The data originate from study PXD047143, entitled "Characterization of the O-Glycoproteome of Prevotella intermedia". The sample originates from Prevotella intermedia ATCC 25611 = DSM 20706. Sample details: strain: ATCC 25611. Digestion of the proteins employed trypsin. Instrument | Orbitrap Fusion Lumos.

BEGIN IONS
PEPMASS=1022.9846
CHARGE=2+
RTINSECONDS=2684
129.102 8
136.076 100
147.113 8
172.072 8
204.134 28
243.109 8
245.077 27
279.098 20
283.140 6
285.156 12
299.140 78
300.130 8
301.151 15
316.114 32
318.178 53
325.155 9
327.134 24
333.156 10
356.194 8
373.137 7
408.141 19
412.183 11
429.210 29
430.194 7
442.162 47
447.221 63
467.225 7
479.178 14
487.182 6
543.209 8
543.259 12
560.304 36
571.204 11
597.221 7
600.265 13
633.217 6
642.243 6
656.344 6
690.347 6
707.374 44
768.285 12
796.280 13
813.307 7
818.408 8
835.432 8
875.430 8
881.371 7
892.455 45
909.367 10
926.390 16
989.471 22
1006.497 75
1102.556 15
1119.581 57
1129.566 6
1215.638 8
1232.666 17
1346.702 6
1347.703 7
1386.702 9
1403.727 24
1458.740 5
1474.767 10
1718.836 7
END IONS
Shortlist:
  YYDEAGNLINGQFIENGK (99%)
Modified residues: none; Calculated mass: 2043.9538 Da; Error: +0.4 ppm; Intensity explained: 91%; Cleavages seen: 16 of 17; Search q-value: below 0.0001; Neutral mass: 2043.955 Da; Residues whose order the peaks leave open: none
Fragment annotation: 129.102 is y1-H2O; 136.076 is imm(Y); 147.113 is y1; 172.072 is int(GN); 204.134 is y2; 243.109 is int(AGN); 245.077 is int(DE); 279.098 is int(YD); 285.156 is int(GNL); 299.140 is a2; 300.130 is int(NGQ); 301.151 is y3-NH3; 316.114 is int(DEA); 318.178 is y3; 327.134 is b2; 333.156 is int(GQF); 356.194 is int(AGNL); 373.137 is int(DEAG); 408.141 is int(YDE); 429.210 is y4-H2O; 430.194 is y4-NH3; 442.162 is b3; 447.221 is y4; 479.178 is int(YDEA); 543.209 is a4; 560.304 is y5; 571.204 is b4; 642.243 is b5; 690.347 is y6-NH3; 707.374 is y6; 796.280 is b7-NH3; 813.307 is b7; 818.408 is y7-NH3; 835.432 is y7; 875.430 is y8-NH3; 892.455 is y8; 909.367 is b8-NH3; 926.390 is b8; 989.471 is y9-NH3; 1006.497 is y9; 1102.556 is y10-NH3; 1119.581 is y10; 1215.638 is y11-NH3; 1232.666 is y11; 1346.702 is y12; 1347.703 is y12 iso1; 1386.702 is y13-NH3; 1403.727 is y13; 1474.767 is y14; 1718.836 is y16